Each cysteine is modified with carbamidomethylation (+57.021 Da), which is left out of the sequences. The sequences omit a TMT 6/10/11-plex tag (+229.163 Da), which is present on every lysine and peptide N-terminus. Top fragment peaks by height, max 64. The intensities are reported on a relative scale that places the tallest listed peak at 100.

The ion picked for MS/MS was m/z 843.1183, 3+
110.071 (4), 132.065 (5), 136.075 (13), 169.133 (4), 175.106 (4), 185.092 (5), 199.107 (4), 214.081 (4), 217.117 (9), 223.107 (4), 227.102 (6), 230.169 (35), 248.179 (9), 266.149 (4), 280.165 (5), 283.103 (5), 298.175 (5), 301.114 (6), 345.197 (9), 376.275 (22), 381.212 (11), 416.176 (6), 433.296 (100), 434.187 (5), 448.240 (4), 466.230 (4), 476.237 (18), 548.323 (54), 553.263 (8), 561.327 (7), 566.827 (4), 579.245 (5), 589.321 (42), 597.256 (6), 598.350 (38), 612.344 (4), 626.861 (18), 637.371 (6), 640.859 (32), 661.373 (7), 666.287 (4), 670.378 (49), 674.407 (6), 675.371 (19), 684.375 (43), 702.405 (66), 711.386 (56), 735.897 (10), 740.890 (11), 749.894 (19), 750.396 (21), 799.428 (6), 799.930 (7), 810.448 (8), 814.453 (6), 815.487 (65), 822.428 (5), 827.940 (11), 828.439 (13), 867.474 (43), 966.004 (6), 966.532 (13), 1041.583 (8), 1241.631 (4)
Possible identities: {"DMIILPEM(+15.99)VGSMVGVYNGK": "possible, 60%", "DMIILPEMVGSM(+15.99)VGVYNGK": "possible, 40%"}
The peaks do not settle the modification site.
Fragment annotation (best match):
110.071 4 none
132.065 5 none
136.075 13 Imm-Y
169.133 4 none
175.106 4 none
185.092 5 none
199.107 4 none
214.081 4 none
217.117 9 none
223.107 4 none
227.102 6 none
230.169 35 tag ion
248.179 9 none
266.149 4 none
280.165 5 none
283.103 5 none
298.175 5 none
301.114 6 none
345.197 9 b1
376.275 22 y1
381.212 11 none
416.176 6 none
433.296 100 y2
434.187 5 none
448.240 4 a2
466.230 4 none
476.237 18 b2
548.323 54 none
553.263 8 none
561.327 7 a3
566.827 4 none
579.245 5 none
589.321 42 b3
597.256 6 none
598.350 38 none
612.344 4 none
626.861 18 none
637.371 6 none
640.859 32 none
661.373 7 none
666.287 4 none
670.378 49 none
674.407 6 a4
675.371 19 none
684.375 43 none
702.405 66 b4
711.386 56 none
735.897 10 none
740.890 11 none
749.894 19 none
750.396 21 none
799.428 6 none
799.930 7 none
810.448 8 none
814.453 6 none
815.487 65 b5
822.428 5 none
827.940 11 none
828.439 13 none
867.474 43 none
966.004 6 none
966.532 13 none
1041.583 8 b7
1241.631 4 none

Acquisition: Species listed for the study: Homo sapiens and Mus musculus. The sample: method: TMT isobaric labelling, high pH reversed-phase fractionation, nanoLC-MS/MS DDA; fraction: fraction 3. Proteins were cut into peptides with trypsin. Fragmentation was done with HCD.